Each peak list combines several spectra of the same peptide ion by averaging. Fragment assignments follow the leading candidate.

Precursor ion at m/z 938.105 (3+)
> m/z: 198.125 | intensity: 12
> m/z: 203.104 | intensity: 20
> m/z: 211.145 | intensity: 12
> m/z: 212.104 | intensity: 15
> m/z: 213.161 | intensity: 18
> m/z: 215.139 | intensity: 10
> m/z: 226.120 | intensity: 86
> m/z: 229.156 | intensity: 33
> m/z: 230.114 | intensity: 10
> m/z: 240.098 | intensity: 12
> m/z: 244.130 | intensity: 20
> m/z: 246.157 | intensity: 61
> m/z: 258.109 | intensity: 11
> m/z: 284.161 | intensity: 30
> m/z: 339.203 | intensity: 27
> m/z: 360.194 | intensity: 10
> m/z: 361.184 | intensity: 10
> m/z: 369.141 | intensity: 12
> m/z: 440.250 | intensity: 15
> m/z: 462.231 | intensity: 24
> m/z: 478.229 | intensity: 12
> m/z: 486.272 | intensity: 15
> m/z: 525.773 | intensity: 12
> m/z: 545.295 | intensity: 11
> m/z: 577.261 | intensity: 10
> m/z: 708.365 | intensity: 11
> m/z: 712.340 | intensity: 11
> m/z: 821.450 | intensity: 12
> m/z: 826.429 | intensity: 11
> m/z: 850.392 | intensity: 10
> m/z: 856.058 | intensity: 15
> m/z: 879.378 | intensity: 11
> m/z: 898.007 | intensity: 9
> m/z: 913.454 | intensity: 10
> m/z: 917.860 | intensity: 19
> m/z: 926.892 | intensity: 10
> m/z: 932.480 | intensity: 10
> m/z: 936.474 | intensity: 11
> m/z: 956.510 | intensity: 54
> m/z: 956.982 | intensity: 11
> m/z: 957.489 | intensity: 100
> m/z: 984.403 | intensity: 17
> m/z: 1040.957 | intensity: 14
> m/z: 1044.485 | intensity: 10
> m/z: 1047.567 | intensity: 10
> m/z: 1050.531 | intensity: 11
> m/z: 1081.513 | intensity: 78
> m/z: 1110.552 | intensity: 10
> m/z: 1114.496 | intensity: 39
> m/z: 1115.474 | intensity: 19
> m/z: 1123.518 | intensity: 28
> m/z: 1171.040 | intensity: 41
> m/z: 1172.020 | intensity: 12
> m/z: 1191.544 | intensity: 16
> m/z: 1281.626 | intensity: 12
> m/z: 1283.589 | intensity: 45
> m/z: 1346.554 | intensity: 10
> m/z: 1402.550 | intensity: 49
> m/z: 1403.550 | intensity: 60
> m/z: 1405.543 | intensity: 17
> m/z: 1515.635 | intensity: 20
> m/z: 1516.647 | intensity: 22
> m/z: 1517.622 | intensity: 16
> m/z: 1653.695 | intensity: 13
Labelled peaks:
246.16,y2+
361.18,y3+
545.30,y5+
708.37,y6+
821.45,y7+
936.47,y8+
203.10,b2+
284.16,b3-H2O+
Likeliest peptide: TTVPQIFIDAQHIGGC[+79.9663]DDLYALDAR
Match probability: 90%
Mods: phosphorylation on C16; Elemental formula: C120H187N32O42PS; Share of listed intensity explained: 12%; Bonds covered: 7 of 24; Taxon: Escherichia coli; Order not fixed by the main ion series: V3-D17, A21-L22, A24-R25

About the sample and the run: Taxon: Escherichia coli. MS2 fragmentation method: HCD.